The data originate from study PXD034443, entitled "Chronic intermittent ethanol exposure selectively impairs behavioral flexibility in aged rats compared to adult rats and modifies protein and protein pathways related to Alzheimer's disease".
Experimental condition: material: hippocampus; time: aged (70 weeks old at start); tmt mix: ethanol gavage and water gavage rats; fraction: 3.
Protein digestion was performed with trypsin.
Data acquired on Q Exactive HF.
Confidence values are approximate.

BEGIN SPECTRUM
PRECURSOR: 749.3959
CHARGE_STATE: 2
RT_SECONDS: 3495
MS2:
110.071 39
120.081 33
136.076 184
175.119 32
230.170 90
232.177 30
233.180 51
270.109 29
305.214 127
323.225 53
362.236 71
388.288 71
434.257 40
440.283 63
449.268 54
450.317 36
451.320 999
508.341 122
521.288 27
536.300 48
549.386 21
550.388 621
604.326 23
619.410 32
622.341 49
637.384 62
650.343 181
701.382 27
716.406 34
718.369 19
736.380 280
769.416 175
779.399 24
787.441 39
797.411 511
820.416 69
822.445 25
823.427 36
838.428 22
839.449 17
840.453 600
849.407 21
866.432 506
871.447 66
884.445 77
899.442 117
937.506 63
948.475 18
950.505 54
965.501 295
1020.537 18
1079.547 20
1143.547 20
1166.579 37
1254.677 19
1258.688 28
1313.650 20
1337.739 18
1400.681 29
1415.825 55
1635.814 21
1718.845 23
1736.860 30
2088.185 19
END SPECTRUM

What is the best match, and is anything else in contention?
{"[+304.2071]-GSSNFC[+47.9847]VK[+304.2071]": "fairly confident"}

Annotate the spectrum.
y1 = 451.32, y2 = 550.39, y3 = 701.38, b1 = 362.24, b2 = 449.27, b3 = 536.30, b4 = 650.34, b5 = 797.41, b5-H2O = 779.40, a5 = 769.42, imm F = 120.08, intact tag = 305.21

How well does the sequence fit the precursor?
The calculated m/z comes out at 749.3968, for an error of -1.2 ppm.

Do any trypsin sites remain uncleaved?
None.

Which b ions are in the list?
b1, b2, b3, b4 and b5.